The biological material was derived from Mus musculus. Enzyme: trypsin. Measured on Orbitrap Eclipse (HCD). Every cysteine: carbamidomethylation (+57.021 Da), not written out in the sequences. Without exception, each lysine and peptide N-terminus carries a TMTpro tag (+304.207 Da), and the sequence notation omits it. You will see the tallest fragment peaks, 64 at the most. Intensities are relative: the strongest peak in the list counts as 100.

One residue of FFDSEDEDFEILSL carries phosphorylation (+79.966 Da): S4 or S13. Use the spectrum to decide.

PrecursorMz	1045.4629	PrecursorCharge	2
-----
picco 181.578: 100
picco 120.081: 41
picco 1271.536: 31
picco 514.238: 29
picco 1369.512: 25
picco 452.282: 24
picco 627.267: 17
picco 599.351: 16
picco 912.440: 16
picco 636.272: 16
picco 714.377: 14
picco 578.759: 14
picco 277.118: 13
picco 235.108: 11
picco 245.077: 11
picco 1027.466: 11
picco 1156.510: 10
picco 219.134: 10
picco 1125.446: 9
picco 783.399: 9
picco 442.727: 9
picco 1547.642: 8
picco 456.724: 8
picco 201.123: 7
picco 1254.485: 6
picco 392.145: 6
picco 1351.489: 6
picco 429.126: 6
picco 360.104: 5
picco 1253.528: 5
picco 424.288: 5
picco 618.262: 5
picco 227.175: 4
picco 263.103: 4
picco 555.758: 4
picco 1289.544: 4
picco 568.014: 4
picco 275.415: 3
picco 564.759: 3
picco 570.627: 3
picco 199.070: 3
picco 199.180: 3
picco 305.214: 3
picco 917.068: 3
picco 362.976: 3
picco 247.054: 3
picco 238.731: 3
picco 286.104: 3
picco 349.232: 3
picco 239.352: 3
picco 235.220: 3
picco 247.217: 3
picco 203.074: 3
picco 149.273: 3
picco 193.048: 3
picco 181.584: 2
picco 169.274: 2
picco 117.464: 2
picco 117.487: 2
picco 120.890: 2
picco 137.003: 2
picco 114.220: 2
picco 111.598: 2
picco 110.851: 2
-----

On the basis of y2+ at 219.134, b6+ at 1125.446 and b8+ at 1369.512, the site that fits is S4, not S13. The residue carrying it is S4: FFDS(ph)EDEDFEILSL.

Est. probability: 99%
Peak labels: 219.134 -> y2+, 452.282 -> b1+, 599.351 -> b2+, 714.377 -> b3+, 1125.446 -> b6+, 1254.485 -> b7+, 1369.512 -> b8+, 201.123 -> y2-H2O+, 783.399 -> b4-H3PO4+, 912.440 -> b5-H3PO4+, 1027.466 -> b6-H3PO4+, 1156.510 -> b7-H3PO4+, 1271.536 -> b8-H3PO4+, 1547.642 -> b10-H3PO4+, 424.288 -> a1+, 199.180 -> int(IL-CO), 227.175 -> int(IL), 235.108 -> int(FD-CO), 245.077 -> int(ED), 263.103 -> int(FD), 277.118 -> int(FE), 360.104 -> int(DED), 392.145 -> int(EDF), 120.081 -> immonium F, 305.214 -> tag ion